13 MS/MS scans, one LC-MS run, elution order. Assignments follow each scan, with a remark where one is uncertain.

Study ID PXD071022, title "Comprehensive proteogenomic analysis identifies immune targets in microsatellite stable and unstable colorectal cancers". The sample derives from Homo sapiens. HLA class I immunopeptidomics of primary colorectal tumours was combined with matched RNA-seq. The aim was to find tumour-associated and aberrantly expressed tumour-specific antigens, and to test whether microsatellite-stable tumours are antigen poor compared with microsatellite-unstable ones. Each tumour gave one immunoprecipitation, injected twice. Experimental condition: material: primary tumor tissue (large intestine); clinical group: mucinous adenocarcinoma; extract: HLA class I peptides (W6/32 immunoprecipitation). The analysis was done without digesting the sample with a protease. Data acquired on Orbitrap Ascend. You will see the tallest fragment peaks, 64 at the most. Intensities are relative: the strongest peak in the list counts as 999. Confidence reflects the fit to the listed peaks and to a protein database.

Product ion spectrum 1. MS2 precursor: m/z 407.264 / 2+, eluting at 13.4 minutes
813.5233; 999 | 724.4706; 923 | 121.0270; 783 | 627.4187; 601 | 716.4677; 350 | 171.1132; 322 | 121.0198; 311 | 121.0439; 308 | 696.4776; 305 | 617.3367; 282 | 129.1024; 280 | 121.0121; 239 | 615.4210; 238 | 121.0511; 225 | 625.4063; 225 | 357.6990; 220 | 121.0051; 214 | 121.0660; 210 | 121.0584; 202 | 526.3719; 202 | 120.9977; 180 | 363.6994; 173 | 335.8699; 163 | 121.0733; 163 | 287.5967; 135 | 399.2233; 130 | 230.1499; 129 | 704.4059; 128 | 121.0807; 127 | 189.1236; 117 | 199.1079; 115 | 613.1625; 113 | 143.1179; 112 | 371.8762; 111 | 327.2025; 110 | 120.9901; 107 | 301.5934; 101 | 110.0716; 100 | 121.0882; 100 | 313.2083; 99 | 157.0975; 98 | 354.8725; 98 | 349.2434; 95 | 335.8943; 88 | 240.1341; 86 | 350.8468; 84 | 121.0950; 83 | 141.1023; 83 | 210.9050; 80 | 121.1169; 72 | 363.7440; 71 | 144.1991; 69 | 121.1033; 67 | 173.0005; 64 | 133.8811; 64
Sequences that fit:
- PTKKVAVA, probability 85%
Molecular formula: C37H68N10O10
Share of listed intensity explained: 34%
Source protein: Nucleolin (NCL, P19338)
Location: 68-75
Protein's organism: Homo sapiens
Fragment assignments:
- a2, 171.1132
- y2, 189.1236
- b2, 199.1079
- b6(2+), 313.2083
- b3, 327.2025
- y6, 615.4210
- b6, 625.4063
- a7, 696.4776
- y7, 716.4677
- b7, 724.4706
- precursor, 813.5233

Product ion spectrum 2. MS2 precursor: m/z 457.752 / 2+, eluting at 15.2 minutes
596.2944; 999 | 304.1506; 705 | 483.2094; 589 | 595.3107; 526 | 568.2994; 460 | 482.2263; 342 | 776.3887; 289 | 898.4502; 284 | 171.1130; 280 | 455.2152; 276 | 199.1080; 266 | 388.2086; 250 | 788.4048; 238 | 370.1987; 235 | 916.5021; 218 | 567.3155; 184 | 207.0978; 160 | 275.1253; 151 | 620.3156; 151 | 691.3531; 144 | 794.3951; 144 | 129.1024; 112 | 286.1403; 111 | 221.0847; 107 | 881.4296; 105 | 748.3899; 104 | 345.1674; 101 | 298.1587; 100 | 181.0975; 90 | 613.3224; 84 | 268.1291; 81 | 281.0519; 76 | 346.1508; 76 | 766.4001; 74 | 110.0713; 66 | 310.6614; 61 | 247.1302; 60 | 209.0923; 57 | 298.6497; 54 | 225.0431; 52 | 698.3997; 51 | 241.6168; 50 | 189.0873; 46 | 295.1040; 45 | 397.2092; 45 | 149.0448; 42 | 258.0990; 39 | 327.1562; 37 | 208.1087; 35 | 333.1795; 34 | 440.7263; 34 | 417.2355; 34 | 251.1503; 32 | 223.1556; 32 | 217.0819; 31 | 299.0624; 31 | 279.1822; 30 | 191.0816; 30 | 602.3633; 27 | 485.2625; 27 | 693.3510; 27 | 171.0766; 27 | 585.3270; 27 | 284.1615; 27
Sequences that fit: no peptide assigned

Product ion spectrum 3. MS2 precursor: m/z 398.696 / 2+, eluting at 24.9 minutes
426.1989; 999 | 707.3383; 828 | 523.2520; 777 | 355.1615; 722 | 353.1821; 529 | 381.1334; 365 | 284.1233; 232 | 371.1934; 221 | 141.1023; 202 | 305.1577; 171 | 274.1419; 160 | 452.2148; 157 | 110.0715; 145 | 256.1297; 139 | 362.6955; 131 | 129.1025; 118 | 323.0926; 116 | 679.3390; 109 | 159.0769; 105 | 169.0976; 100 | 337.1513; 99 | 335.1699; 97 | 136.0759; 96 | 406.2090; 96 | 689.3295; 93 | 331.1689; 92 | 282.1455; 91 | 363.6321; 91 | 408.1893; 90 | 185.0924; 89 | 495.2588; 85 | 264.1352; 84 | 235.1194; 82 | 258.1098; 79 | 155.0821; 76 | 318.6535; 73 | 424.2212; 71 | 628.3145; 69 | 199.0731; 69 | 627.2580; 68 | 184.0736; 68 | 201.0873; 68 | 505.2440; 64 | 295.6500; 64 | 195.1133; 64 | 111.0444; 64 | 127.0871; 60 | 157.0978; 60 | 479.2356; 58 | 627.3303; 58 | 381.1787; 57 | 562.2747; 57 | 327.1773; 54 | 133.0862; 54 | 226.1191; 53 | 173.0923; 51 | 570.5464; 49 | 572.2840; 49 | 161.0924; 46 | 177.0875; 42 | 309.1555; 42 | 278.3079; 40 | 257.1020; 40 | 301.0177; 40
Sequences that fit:
- PQEAPPSA, probability 70%
- PGEAPAPSA, probability 10%
Fragment assignments (top candidate):
- internal AP-28, 141.1023
- internal PS-28, 157.0978
- y2-18, 159.0769
- internal AP, 169.0976
- internal EA-28, 173.0923
- y2, 177.0875
- internal PS, 185.0924
- internal PP, 195.1133
- internal EA, 201.0873
- b2, 226.1191
- y3-18, 256.1297
- internal QE, 258.1098
- internal PPS-18, 264.1352
- y3, 274.1419
- internal PPS, 282.1455
- b3-18, 337.1513
- y4-18, 353.1821
- b3, 355.1615
- y4, 371.1934
- b4-18, 408.1893
- y5-18, 424.2212
- b4, 426.1989
- a5, 495.2588
- b5-18, 505.2440
- b5, 523.2520
- a7, 679.3390
- b7-18, 689.3295
- b7, 707.3383

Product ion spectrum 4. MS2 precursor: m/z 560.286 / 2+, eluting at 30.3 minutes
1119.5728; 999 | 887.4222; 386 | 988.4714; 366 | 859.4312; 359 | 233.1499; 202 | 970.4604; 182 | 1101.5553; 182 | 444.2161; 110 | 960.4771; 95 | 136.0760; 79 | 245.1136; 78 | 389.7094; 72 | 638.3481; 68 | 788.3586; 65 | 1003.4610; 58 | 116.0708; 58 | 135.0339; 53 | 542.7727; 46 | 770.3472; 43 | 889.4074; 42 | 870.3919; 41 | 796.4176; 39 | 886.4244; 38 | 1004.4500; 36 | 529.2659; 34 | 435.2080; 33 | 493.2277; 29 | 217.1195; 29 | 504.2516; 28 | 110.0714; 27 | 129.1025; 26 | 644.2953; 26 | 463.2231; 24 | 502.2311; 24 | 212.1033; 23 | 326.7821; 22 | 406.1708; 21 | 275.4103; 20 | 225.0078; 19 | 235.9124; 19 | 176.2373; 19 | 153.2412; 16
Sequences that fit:
- KERDDGSVTI, probability 90%
Molecular formula: C45H78N14O19
Share of listed intensity explained: 71%
Source protein: Kelch repeat and BTB domain-containing protein 3 (KBTBD3, Q8NAB2)
Location: 86-95
Protein's organism: Homo sapiens
Fragment assignments:
- y2, 233.1499
- b8-18(2+), 435.2080
- b8(2+), 444.2161
- b4, 529.2659
- b5, 644.2953
- b7-18, 770.3472
- b7, 788.3586
- a8, 859.4312
- b8-17, 870.3919
- b8, 887.4222
- a9, 960.4771
- b9-18, 970.4604
- b9, 988.4714
- precursor, 1119.5728

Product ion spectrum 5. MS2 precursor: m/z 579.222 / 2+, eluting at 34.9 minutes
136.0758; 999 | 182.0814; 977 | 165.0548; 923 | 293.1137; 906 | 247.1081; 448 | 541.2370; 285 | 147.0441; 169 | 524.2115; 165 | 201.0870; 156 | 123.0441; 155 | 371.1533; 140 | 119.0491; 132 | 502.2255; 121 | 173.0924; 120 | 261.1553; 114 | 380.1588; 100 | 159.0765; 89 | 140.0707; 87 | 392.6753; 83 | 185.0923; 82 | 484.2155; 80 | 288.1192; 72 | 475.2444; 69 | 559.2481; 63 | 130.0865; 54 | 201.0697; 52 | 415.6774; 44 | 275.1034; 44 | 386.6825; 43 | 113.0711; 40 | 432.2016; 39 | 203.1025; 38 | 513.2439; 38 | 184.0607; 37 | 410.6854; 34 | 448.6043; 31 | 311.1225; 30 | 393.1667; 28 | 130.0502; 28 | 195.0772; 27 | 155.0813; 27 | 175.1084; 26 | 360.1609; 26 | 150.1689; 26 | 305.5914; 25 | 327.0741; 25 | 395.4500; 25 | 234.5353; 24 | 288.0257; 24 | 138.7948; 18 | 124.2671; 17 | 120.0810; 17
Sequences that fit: unidentified

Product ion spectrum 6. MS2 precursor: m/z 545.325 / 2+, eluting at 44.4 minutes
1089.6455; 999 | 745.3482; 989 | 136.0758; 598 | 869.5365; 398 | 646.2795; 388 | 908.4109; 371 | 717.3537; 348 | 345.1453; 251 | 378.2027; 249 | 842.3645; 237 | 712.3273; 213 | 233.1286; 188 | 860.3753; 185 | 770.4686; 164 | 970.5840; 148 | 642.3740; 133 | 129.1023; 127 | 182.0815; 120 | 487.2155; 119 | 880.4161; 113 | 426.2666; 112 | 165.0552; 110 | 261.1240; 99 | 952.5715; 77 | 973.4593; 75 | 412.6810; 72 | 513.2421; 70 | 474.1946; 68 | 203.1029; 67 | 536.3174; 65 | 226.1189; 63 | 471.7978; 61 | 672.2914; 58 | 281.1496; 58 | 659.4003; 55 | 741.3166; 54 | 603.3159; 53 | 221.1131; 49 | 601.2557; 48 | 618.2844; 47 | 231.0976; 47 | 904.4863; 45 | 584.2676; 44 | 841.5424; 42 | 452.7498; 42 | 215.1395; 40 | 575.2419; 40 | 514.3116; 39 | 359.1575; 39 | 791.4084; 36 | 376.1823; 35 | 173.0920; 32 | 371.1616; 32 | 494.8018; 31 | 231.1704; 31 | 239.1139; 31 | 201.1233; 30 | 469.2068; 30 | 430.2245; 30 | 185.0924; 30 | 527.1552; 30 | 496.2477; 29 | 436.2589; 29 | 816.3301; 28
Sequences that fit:
- RPLFQKVTT, probability 85%
Molecular formula: C50H84N14O13
Share of listed intensity explained: 27%
Source protein: Ephrin type-A receptor 1 (EPHA1, P21709)
Location: 139-147
Protein's organism: Homo sapiens
Fragment assignments:
- y2-18, 203.1029
- y2, 221.1131
- b7-18(2+), 426.2666
- b4, 514.3116
- precursor-18(2+), 536.3174
- b5, 642.3740
- b6, 770.4686
- a7, 841.5424
- b7, 869.5365
- b8-18, 952.5715
- b8, 970.5840
- precursor, 1089.6455
Apparently also in the isolation window: TEQQPQPYV, 2+, precursor 545.26. Ions: b2 231.0976, y2 281.1496, b3 359.1575, y3 378.2027, b4 487.2155, b5 584.2676, y5 603.3159, b6 712.3273

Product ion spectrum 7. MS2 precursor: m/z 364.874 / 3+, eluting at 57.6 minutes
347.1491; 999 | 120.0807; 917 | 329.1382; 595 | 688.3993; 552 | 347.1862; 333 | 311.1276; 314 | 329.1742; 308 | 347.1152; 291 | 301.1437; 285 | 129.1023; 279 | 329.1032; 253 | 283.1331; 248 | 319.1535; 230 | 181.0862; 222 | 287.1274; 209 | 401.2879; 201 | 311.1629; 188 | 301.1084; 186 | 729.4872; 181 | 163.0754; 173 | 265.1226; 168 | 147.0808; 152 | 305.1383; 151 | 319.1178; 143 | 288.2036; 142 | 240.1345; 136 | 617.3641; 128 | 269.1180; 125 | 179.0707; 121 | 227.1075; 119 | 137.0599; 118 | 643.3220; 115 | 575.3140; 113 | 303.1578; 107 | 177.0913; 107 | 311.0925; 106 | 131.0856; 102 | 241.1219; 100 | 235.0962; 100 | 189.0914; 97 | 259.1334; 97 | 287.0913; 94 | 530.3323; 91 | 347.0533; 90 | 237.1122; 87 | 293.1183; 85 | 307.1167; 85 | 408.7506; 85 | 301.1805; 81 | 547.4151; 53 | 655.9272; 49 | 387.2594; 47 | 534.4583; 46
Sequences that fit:
- FEKASELRI, probability 99%
Molecular formula: C49H81N13O15
Share of listed intensity explained: 20%
Source protein: GTP-binding protein GEM (GEM, P55040)
Location: 165-173
Protein's organism: Homo sapiens
Fragment assignments:
- imm. F, 120.0807
- y2, 288.2036
- y3, 401.2879
- y7(2+), 408.7506
- y4, 530.3323
- y5, 617.3641
- y6, 688.3993

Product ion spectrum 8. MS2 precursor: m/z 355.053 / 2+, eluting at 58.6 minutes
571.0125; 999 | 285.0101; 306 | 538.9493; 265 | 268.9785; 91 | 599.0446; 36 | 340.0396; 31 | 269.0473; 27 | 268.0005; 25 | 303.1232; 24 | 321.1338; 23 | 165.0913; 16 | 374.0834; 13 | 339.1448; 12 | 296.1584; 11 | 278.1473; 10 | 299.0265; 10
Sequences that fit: no reliable match

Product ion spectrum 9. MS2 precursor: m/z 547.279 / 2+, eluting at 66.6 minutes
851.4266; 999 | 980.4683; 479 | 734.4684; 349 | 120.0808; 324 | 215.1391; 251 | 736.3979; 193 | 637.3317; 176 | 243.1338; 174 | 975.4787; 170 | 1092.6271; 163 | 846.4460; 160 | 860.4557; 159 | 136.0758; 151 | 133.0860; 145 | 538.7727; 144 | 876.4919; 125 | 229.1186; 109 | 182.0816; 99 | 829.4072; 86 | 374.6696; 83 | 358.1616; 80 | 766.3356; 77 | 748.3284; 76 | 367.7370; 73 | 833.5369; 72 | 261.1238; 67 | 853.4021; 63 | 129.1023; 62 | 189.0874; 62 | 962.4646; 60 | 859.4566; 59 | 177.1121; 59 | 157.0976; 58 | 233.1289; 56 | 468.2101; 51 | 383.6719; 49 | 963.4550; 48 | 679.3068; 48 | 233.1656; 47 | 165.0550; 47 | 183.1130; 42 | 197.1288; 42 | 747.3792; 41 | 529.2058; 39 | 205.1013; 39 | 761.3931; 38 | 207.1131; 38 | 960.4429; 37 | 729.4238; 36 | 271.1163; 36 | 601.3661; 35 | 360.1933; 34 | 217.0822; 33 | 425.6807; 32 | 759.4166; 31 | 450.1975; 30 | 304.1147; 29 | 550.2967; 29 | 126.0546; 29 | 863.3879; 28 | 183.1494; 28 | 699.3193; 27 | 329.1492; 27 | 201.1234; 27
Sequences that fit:
- IEDVSREFV, probability 98%
Molecular formula: C48H76N12O17
Share of listed intensity explained: 46%
Source protein: Argininosuccinate synthase (ASS1, P00966)
Location: 61-69
Protein's organism: Homo sapiens
Fragment assignments:
- imm. F, 120.0808
- a2, 215.1391
- b2, 243.1338
- b3, 358.1616
- y6-17(2+), 360.1933
- precursor-17(2+), 538.7727
- y4, 550.2967
- y5, 637.3317
- y6, 736.3979
- b7, 829.4072
- y7, 851.4266
- y8-18, 962.4646
- y8, 980.4683
Apparently also in the isolation window: SEFQRVVEV, 2+, precursor 546.79. Ions: b2 217.0822, y5 601.3661, y6 729.4238, b6 747.3792, b7 846.4460, y7 876.4919

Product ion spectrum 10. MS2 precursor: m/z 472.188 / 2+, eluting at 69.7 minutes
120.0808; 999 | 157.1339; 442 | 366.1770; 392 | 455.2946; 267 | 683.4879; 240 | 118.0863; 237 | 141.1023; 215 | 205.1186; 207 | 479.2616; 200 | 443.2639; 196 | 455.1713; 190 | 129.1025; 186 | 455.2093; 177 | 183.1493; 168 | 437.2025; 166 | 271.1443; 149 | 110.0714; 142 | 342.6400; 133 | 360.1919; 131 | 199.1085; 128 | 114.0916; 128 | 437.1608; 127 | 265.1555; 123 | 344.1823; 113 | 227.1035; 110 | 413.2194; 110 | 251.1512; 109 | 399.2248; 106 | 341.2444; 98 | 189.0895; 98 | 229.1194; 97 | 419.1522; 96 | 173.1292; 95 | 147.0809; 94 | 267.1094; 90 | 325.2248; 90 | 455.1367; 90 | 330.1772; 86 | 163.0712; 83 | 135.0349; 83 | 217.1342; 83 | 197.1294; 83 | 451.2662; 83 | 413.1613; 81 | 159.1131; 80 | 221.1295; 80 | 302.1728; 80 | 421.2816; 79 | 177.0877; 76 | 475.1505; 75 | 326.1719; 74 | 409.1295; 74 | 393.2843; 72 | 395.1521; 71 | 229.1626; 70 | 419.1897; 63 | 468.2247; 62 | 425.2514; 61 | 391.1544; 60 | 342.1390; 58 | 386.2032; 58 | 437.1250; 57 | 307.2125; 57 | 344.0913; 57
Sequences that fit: unidentified

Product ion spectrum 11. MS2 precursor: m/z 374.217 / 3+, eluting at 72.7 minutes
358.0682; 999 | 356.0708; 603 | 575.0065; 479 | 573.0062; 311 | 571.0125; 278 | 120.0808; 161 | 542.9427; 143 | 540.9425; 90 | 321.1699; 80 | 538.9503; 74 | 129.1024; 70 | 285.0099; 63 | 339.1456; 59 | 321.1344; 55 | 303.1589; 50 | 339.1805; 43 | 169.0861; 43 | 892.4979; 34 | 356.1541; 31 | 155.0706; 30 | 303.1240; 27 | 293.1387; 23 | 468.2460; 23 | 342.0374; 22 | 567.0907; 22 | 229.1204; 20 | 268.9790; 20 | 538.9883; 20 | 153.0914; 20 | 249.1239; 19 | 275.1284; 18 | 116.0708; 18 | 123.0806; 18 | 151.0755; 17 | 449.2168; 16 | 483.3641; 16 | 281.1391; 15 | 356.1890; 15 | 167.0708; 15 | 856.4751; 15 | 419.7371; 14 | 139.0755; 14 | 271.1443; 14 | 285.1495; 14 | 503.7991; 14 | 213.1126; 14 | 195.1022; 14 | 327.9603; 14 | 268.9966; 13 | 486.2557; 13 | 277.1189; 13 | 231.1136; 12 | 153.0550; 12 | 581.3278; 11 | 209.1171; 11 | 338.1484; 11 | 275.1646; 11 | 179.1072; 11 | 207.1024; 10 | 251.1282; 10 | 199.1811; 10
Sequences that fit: unidentified

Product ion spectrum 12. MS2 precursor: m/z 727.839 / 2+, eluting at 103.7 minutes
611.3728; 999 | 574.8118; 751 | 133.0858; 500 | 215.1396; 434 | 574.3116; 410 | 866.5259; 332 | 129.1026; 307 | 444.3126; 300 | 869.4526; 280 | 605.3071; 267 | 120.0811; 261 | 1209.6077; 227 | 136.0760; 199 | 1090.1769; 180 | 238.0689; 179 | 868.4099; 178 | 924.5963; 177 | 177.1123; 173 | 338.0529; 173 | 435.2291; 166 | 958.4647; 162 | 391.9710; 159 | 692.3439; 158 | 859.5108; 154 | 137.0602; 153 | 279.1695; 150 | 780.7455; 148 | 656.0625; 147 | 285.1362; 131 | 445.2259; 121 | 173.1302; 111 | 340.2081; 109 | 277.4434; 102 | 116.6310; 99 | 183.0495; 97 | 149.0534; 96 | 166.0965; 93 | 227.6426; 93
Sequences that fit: unknown

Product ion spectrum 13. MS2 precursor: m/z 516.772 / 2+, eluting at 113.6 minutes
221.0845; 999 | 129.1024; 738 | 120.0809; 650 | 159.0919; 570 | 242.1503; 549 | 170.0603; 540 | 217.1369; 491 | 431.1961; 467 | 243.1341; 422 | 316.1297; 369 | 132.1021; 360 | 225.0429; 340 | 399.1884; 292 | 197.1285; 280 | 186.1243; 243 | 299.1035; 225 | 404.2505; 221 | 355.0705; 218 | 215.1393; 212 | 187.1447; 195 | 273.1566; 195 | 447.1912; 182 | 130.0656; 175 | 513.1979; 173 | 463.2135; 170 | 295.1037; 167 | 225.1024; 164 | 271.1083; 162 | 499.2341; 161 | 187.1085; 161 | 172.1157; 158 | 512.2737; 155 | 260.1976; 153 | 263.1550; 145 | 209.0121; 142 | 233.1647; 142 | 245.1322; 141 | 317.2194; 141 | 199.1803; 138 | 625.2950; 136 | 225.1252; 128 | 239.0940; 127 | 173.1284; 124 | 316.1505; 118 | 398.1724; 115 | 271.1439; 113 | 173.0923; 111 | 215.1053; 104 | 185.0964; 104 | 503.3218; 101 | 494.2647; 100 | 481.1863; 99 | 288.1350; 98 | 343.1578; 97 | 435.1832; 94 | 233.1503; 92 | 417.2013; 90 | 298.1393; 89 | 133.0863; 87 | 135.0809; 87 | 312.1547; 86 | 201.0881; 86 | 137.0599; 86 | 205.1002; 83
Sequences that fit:
- WEVDVSGKI, probability 90%
Molecular formula: C47H73N11O15
Share of listed intensity explained: 14%
Source protein: E3 ubiquitin-protein ligase TRIM22 (TRIM22, Q8IYM9)
Location: 357-365
Protein's organism: Homo sapiens
Fragment assignments:
- y1, 132.1021
- imm. W, 159.0919
- y2, 260.1976
- a2, 288.1350
- b2, 316.1297
- y3, 317.2194
- y4, 404.2505
- y5, 503.3218